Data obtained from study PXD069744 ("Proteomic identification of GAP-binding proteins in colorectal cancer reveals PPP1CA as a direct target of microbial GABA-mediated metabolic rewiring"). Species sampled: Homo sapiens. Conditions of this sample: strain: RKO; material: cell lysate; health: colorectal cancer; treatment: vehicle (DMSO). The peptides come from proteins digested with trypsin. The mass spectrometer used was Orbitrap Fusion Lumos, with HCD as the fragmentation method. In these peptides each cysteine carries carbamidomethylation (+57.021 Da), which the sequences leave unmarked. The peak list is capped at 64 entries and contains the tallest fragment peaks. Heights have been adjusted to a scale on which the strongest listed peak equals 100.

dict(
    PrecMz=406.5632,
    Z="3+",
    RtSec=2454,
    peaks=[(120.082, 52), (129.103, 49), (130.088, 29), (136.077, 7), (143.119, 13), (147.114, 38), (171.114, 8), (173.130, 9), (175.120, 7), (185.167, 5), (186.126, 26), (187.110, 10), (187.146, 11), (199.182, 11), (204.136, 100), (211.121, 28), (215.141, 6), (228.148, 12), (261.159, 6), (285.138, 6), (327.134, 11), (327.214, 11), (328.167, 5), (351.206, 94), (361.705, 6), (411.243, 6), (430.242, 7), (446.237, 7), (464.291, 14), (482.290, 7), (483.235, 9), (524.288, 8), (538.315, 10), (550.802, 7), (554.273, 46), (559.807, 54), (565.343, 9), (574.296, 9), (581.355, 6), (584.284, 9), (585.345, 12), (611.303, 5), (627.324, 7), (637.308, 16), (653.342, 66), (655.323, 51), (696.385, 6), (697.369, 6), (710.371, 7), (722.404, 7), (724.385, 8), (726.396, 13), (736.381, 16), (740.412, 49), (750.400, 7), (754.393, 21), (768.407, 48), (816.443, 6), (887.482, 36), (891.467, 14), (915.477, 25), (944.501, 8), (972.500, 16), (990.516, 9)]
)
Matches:
1. VARPGGDTIFGK 0.99
Modified residues: none
Elemental formula: C54H88N16O16
Error: +9.3 ppm
Share of listed intensity explained: 58%
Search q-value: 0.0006
From protein: Adenosine 5'-monophosphoramidase HINT1 (HINT1, P49773)
Protein positions: 10-21
Observed mass: 1216.668 Da
Order not shown by the fragments: P4-G6
Peaks accounted for:
* 120.082 = imm. F
* 129.103 = y1-H2O
* 130.088 = y1-NH3
* 143.119 = a2
* 147.114 = y1
* 171.114 = b2
* 186.126 = y2-H2O
* 187.110 = y2-NH3
* 187.146 = int TI-CO
* 204.136 = y2
* 215.141 = int TI
* 228.148 = int AR
* 327.134 = int PGGD
* 327.214 = b3
* 351.206 = y3
* 446.237 = y9++
* 464.291 = y4
* 524.288 = y10++
* 538.315 = b6
* 550.802 = y11-H2O++
* 559.807 = y11++
* 565.343 = y5
* 653.342 = b7
* 726.396 = a8
* 736.381 = b8-H2O
* 754.393 = b8
* 891.467 = y9